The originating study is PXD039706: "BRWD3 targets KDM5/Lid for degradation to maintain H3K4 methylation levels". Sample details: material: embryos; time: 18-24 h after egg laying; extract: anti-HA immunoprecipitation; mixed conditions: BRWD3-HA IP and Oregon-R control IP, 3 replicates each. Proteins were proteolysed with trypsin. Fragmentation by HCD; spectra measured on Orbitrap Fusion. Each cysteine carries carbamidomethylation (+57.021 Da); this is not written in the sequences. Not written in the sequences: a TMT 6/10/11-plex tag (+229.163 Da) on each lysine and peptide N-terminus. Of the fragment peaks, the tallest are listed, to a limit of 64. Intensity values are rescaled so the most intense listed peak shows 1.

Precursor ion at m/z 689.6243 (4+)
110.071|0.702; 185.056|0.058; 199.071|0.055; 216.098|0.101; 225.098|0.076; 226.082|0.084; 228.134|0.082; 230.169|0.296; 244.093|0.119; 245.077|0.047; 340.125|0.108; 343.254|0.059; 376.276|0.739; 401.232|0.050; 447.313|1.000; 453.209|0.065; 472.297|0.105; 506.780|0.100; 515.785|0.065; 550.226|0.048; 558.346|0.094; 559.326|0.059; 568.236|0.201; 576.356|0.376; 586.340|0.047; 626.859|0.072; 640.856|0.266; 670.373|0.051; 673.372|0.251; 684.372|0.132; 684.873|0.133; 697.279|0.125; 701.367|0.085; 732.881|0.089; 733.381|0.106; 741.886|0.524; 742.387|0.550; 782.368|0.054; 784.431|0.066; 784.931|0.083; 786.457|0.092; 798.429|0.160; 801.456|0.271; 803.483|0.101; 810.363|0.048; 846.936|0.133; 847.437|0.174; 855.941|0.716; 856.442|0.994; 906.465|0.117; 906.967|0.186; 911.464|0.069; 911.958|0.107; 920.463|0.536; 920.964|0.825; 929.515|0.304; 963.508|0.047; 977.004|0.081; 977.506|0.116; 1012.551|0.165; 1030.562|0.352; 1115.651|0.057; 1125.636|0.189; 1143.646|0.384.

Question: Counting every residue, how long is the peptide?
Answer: Peptide length = 20 residues.

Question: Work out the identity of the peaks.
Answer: 376.276 -> y1+, 447.313 -> y2+, 576.356 -> y3+, 803.483 -> y5+, 343.254 -> b1+, 472.297 -> b2+, 559.326 -> b3+, 801.456 -> b5+, 929.515 -> b6+, 1030.562 -> b7+, 1143.646 -> b8+, 640.856 -> b9++, 684.372 -> b10++, 741.886 -> b11++, 798.429 -> b12++, 855.941 -> b13++, 920.463 -> b14++, 977.004 -> b15++, 558.346 -> y3-H2O+, 673.372 -> y4-NH3+, 786.457 -> y5-NH3+, 1012.551 -> b7-H2O+, 1125.636 -> b8-H2O+, 732.881 -> b11-H2O++, 846.936 -> b13-H2O++, 911.464 -> b14-H2O++, 911.958 -> b14-NH3++, 1115.651 -> a8+, 216.098 -> internal NE-CO, 225.098 -> internal HS, 226.082 -> internal NE-H2O, 228.134 -> internal LN, 244.093 -> internal NE, 245.077 -> internal DE, 340.125 -> internal HSD, 453.209 -> internal LHSD, 110.071 -> immonium H, 230.169 -> tag ion, 684.873 -> b10++ 13C, 733.381 -> b11-H2O++ 13C, 742.387 -> b11++ 13C, 847.437 -> b13-H2O++ 13C, 856.442 -> b13++ 13C, 920.964 -> b14++ 13C, 977.506 -> b15++ 13C

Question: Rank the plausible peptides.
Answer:
  LESELQTLHSDLDELLNEAK [confident, 99%]

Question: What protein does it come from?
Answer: Myosin heavy chain, muscle (Mhc, P05661), residues 1729 to 1748 (not unique: other genes encoding it, 1).

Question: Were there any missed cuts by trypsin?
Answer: No.

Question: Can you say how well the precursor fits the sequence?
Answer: The m/z calculates to 689.6246, so the error is -0.4 ppm.

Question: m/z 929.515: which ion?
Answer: m/z 929.515 is identified as b6+, representing the first 6 residues (LESELQ), charge 1+.